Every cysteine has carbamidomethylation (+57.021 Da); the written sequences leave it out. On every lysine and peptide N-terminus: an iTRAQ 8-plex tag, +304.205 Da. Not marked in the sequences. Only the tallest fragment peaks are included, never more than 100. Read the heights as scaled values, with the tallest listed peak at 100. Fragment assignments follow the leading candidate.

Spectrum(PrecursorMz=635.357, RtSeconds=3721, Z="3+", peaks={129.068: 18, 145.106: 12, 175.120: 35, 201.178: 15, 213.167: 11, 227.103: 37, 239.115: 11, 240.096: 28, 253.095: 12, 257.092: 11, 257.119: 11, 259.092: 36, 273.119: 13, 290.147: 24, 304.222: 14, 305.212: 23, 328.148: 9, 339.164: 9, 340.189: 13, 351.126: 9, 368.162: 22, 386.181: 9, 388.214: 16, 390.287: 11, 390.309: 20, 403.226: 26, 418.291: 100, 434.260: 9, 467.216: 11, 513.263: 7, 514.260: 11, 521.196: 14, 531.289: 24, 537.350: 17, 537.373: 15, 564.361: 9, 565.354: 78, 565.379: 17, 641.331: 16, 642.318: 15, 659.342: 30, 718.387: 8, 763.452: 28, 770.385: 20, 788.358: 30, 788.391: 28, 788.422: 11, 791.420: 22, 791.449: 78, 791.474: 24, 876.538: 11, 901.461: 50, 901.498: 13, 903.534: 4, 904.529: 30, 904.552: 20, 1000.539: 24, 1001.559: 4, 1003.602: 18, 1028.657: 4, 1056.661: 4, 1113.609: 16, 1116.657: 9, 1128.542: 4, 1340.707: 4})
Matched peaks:
* 175.120 = y1 +R
* 290.147 = y2 +D
* 403.226 = y3 +L
* 531.289 = y4 +Q
* 659.342 = y5 +Q
* 788.391 = y6 +E
* 901.461 = y7 +L
* 1000.539 = y8 +V
* 1113.609 = y9 +L
* 418.291 = b1 +L
* 565.354 = b2 +F
* 791.449 = b4 +PE
* 904.552 = b5 +L
* 1003.602 = b6 +V
* 273.119 = y2-NH3
* 514.260 = y4-NH3
* 641.331 = y5-H2O
* 642.318 = y5-NH3
* 770.385 = y6-H2O
* 386.181 = y6-NH3^2
* 390.309 = a1
* 537.373 = a2
* 876.538 = a5
* 227.103 = PE internal
* 305.212 = whole tag
Assignment: LFPELVLEQQLDR
Assignment confidence: confident
Calculated mass: 1903.0722 Da | Matched intensity: 57% | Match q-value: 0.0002 | Protein: Protocadherin gamma-C5 (Pcdhgc5, C6JUM5) | Measured neutral mass: 1903.049 Da

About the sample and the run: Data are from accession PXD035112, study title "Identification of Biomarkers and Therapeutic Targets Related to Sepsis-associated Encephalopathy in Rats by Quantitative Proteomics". The material is from Rattus norvegicus. For digestion, trypsin was used. MS/MS acquired on TripleTOF 5600.